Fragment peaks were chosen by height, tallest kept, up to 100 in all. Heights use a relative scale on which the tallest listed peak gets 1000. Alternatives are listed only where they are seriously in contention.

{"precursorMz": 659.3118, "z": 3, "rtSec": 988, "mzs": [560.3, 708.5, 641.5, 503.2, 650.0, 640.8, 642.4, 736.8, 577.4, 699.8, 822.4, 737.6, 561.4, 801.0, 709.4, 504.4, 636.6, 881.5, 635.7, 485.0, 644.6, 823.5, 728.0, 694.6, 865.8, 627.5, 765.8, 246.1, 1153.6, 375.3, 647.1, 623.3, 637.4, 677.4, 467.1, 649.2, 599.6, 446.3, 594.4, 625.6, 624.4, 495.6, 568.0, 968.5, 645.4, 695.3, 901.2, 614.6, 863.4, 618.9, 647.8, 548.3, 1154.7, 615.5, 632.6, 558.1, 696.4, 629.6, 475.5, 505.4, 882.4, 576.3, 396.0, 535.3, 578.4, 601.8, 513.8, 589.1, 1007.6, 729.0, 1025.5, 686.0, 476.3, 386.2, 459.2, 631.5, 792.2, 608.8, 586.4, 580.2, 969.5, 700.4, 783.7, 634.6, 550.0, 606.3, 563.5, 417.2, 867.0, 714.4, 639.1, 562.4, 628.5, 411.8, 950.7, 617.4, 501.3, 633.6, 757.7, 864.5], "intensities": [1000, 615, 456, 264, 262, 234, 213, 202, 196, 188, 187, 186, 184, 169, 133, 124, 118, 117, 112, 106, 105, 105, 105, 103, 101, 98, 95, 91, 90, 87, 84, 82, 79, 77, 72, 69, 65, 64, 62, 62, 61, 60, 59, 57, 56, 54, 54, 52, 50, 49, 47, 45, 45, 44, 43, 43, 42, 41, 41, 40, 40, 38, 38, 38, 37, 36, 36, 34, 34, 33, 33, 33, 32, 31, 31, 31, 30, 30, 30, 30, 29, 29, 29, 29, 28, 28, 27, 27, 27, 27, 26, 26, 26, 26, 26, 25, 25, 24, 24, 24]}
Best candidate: M[Oxidation]SPLDM[Oxidation]KDGFLAFQTSR (prob. 75%)
Assigned peaks:
246.1  y4(2+)
822.4  y7
635.7  y11(2+)
708.5  y12(2+)
560.3  b5
561.4  b5 M+1
823.5  y7 M+1

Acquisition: Derived from Homo sapiens. Recorded for this sample: strain: HEK293T; material: cells; method: CARPID proximity labelling, LC-MS/MS. The digest was prepared with trypsin. The spectra were recorded with CID fragmentation. Fragment tolerance: 0.5 m/z.